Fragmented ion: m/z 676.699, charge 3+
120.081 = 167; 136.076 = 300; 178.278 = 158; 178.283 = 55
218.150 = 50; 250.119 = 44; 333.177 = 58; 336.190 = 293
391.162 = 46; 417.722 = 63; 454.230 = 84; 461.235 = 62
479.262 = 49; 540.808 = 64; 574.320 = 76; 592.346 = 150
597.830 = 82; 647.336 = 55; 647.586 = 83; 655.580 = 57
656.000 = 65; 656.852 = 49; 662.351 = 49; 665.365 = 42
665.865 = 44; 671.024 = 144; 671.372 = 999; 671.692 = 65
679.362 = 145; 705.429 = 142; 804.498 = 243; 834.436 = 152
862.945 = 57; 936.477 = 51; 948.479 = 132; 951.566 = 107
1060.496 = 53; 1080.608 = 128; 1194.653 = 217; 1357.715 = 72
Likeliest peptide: LIDHIIVFENYPLQDAK (firm, 99%)
Mods: none; Matched intensity: 82%; Protein match: Surfactin synthase subunit 3 (srfAC, Q08787); Organism: Bacillus subtilis; Residues whose order the peaks leave open: L1-H4, A16-K17
Assignments: 120.08: imm(F), 136.08: imm(Y), 218.15: y2, 333.18: y3, 336.19: y6++, 391.16: internal FEN, 417.72: y7++, 454.23: internal PLQD, 461.24: y4, 479.26: b4, 540.81: b9++, 574.32: y5, 592.35: b5, 597.83: b10++, 671.02: parent-NH3+++, 671.37: y6, 679.36: b11++, 705.43: b6, 804.50: b7, 834.44: y7, 948.48: y8, 951.57: b8, 1060.50: y9-NH3, 1080.61: b9, 1194.65: b10, 1357.72: b11

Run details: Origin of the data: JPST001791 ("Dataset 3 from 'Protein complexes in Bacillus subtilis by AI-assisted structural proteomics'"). Derived from Bacillus subtilis subsp. subtilis str. 168. Conditions of this sample: strain: 168; material: cells, soluble proteome; treatment: in-cell crosslinking with DSSO; extract: crosslinked peptides enriched by cation exchange and size exclusion chromatography. Proteins were cut into peptides with trypsin. Which instrument? Orbitrap Fusion Lumos.